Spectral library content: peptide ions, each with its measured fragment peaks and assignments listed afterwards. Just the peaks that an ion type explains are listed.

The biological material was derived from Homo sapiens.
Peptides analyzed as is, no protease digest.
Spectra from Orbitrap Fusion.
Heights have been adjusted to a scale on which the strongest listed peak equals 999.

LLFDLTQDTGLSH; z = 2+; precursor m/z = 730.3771
120.080,"31" = immonium F
156.076,"23" = y1
199.180,"66" = a2
227.175,"43" = b2
243.109,"27" = y2
376.186,"20" = LFD internal
489.270,"19" = b4
514.260,"26" = y5
602.357,"20" = b5
629.286,"34" = y6
721.364,"10" = precursor-H2O^2+
757.343,"12" = y7
858.396,"77" = y8
971.479,"20" = y9
1086.506,"38" = y10
1233.573,"121" = y11
1459.741,"999" = precursor
Confidence: almost certain, 99%

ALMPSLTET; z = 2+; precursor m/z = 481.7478
84.044,"244" = immonium E-H2O
86.096,"999" = immonium L/I
102.055,"327" = y1-H2O
104.053,"538" = immonium M
120.065,"856" = y1
157.133,"809" = a2
167.082,"181" = PS-H2O internal
173.128,"131" = SL-CO internal
185.092,"251" = PS internal
185.129,"760" = b2
201.123,"70" = SL internal
231.098,"576" = y2-H2O
249.108,"85" = y2
280.166,"234" = PSL-H2O internal
298.177,"150" = PSL internal
316.132,"92" = MPS internal
316.169,"297" = b3
332.145,"119" = y3-H2O
350.156,"204" = y3
399.224,"99" = PSLT internal
528.266,"200" = PSLTE internal
595.328,"147" = b6-H2O
613.338,"202" = b6
629.313,"580" = y6-H2O
647.324,"990" = y6
696.375,"148" = b7-H2O
714.387,"181" = b7
760.354,"624" = y7-H2O
778.364,"343" = y7
825.416,"181" = b8-H2O
843.426,"498" = b8
Confidence: almost certain, 99%

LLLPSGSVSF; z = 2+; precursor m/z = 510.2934
86.096,"999" = immonium L/I
120.080,"887" = immonium F
166.086,"949" = y1
185.092,"76" = PS internal
199.180,"484" = a2
224.103,"102" = PSG-H2O internal
227.175,"710" = b2
235.107,"56" = y2-H2O
242.113,"120" = PSG internal
253.118,"815" = y2
329.145,"145" = PSGS internal
340.259,"341" = b3
428.215,"79" = PSGSV internal
515.246,"112" = PSGSVS internal
581.365,"62" = b6
650.388,"76" = b7-H2O
668.398,"147" = b7
680.325,"956" = y7
749.455,"250" = b8-H2O
767.466,"517" = b8
793.411,"182" = y8
836.486,"211" = b9-H2O
854.497,"794" = b9
Confidence: almost certain, 99%